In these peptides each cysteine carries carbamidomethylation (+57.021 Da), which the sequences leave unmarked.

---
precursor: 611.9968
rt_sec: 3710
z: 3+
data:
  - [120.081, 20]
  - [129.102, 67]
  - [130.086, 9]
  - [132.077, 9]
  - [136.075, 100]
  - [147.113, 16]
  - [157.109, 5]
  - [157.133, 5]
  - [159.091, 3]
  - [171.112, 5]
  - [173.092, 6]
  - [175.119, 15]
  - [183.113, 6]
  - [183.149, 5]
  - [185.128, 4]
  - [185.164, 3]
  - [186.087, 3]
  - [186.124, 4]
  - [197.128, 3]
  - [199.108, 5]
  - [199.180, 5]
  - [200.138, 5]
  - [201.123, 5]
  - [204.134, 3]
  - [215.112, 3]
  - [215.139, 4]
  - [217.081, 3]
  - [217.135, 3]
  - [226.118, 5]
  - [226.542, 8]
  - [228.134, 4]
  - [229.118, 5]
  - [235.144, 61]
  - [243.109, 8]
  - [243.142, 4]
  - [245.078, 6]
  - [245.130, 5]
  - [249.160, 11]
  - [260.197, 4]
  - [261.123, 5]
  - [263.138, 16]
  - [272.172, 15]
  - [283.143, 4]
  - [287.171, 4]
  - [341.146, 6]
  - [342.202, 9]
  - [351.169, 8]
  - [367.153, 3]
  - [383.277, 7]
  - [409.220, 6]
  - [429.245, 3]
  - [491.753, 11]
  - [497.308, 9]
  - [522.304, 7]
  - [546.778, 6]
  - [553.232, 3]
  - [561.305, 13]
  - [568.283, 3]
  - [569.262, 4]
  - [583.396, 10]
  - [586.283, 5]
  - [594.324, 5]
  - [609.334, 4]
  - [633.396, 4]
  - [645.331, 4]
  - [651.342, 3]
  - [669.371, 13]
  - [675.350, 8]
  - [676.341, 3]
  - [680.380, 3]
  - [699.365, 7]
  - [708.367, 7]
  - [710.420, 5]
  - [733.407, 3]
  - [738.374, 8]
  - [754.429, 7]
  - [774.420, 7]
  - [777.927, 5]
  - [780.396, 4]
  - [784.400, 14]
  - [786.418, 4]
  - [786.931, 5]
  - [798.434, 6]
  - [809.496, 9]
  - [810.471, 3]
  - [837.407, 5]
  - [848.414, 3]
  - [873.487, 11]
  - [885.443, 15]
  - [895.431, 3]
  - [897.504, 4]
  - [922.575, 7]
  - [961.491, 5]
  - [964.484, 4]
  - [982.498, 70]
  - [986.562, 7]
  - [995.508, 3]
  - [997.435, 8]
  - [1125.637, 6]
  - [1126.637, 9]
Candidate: YVLDDNKIVVNPIGM[Oxidation]K, firm
Modifications: oxidation on M15; Bond coverage: 8 of 15; Protein: Cell division protein FtsA (Ferpe_0379, H9UAH6); Residues: 136-151; Observed mass: 1832.969 Da; Order not fixed by the main ion series: Y1-V2, L3-K7, P12-I13, G14-M15
Assignments:
136.075: imm(Y)
129.102: y1-H2O
235.144: a2
147.113: y1
263.138: b2
561.305: y5
873.487: y8
130.086: y1-NH3
497.308: y5-CH4SO
675.350: y6
351.169: y3
754.429: y14-CH4SO++
986.562: y9
774.420: y7
922.575: y9-CH4SO
245.130: b2-H2O
710.420: y7-CH4SO
961.491: b8
786.418: y14++
287.171: y3-CH4SO
733.407: b13-H2O++
848.414: b7
Another precursor seems to contribute: GGQPTDFLAYR (2+, m/z 612.80): y1 175.119, b3 243.109, y3 409.220, y4 522.304, y5 669.371, y6 784.400, y7 885.443, y8 982.498

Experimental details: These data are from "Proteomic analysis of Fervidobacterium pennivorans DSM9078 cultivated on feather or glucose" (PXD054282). Taxon: Fervidobacterium pennivorans DSM 9078. Sample conditions: strain: DSM 9078; genome: CP003260. Enzyme: trypsin. Instrument for these spectra: Orbitrap Exploris 480.